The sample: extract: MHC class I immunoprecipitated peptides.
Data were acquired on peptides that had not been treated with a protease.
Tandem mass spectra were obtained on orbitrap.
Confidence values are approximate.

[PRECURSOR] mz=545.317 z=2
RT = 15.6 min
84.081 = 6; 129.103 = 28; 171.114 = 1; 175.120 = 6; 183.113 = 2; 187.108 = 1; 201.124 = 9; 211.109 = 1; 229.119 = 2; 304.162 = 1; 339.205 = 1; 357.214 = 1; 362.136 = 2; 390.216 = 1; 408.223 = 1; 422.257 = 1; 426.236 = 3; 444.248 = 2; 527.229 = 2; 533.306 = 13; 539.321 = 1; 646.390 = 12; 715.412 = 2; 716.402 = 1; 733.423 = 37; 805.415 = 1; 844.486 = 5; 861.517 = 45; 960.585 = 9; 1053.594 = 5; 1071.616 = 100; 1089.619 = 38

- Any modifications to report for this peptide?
  Modifications to report: none.

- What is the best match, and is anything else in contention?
  EVKSITKER
Chance of being right: 99%

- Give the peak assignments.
  175.120 y1
304.162 y2
533.306 y4
646.390 y5
733.423 y6
861.517 y7
960.585 y8
229.119 b2
357.214 b3
444.248 b4
715.412 y6-H2O
716.402 y6-NH3
844.486 y7-NH3
422.257 y7-H2O^2
211.109 b2-H2O
339.205 b3-H2O
426.236 b4-H2O
539.321 b5-H2O
201.124 a2
84.081 immonium K-NH3

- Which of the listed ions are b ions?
  b2, b3 and b4.

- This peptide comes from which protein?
  Centromere-associated protein E (CENPE, Q02224), residues 1194 to 1202.

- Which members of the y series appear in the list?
  y1, y2, y4, y5, y6, y7 and y8.